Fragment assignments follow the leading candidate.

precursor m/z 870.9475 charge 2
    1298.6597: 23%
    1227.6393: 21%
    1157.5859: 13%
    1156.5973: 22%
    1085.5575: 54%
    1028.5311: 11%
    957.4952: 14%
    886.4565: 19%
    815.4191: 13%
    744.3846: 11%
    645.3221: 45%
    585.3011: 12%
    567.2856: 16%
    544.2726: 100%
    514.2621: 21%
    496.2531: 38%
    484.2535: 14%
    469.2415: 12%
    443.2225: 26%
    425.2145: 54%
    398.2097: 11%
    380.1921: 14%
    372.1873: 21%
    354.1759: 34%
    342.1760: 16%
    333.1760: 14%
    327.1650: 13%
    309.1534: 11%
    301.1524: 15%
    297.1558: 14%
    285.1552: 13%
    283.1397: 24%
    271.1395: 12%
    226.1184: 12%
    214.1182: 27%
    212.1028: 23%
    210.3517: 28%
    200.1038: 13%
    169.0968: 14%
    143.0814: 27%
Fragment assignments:
333.1760	y3 +GEK
544.2726	y5 +PN
645.3221	y6 +T
744.3846	y7 +V
815.4191	y8 +A
886.4565	y9 +A
957.4952	y10 +A
1028.5311	y11 +A
1085.5575	y12 +G
1156.5973	y13 +A
1227.6393	y14 +A
1298.6597	y15 +A
143.0814	b2 +AA
214.1182	b3 +A
271.1395	b4 +G
372.1873	b5 +T
443.2225	b6 +A
514.2621	b7 +A
585.3011	b8 +A
354.1759	b5-H2O
425.2145	b6-H2O
496.2531	b7-H2O
567.2856	b8-H2O
200.1038	internal AAG
212.1028	internal PN
285.1552	internal AAAA
301.1524	internal AAGT
Peptide: AAAGTAAAAGAAAAVTPNGEK
Assignment confidence: very strong
Lower-ranked matches: none
Elemental formula: C72H121N23O27
Monoisotopic mass: 1739.8802 Da
Precursor error: +0.1 ppm
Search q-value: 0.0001
Precursor neutral mass: 1739.880 Da
Stretches of unproven order: P17-N18, G19-K21

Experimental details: Material from Cupriavidus necator H16 was analysed. Sample conditions: strain: Re2058/pCB113 (derived from H16); material: promoter pull-down eluate from crude protein extract; medium: mineral salts medium with canola oil and urea; treatment: promoter DNA pull-down. enzyme=trypsin. Acquired on Q Exactive HF. Fragment peaks have been charge-reduced to 1+ wherever their charge could be determined.